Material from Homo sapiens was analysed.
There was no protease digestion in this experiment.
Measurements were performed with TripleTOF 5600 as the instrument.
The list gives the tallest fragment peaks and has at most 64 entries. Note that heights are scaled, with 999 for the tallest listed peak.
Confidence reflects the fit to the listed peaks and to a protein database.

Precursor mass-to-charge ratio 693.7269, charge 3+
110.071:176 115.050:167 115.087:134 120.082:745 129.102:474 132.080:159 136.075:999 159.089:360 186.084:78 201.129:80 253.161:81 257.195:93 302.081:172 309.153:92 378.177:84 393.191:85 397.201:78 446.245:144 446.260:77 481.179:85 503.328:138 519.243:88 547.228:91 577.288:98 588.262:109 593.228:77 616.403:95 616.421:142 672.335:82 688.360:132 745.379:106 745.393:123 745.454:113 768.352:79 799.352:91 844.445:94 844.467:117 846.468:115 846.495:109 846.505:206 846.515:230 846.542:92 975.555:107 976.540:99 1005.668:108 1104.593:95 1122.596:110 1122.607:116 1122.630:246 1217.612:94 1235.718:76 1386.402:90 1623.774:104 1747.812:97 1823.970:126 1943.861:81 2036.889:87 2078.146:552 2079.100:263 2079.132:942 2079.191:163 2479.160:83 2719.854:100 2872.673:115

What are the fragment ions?
120.082 (imm. F) | 129.102 (b2++) | 201.129 (b4++) | 257.195 (b2) | 503.328 (y4) | 616.421 (y5) | 745.379 (b7) | 745.454 (y6) | 844.445 (b8) | 846.505 (y7) | 975.555 (y8) | 1104.593 (b10) | 1122.607 (y9) | 1235.718 (y10) | 2079.132 (prec)

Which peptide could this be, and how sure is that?
KKSGESQVLFETEISRKL, probability 0.99

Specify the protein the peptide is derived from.
Heat shock 70 kDa protein 13 (HSPA13, P48723), residues 352 to 369.

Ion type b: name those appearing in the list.
b2, b4, b7, b8 and b10.

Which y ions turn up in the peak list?
y4, y5, y6, y7, y8, y9 and y10.

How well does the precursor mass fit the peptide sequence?
The calculated value is m/z 693.7197, and the resulting error is +10.4 ppm.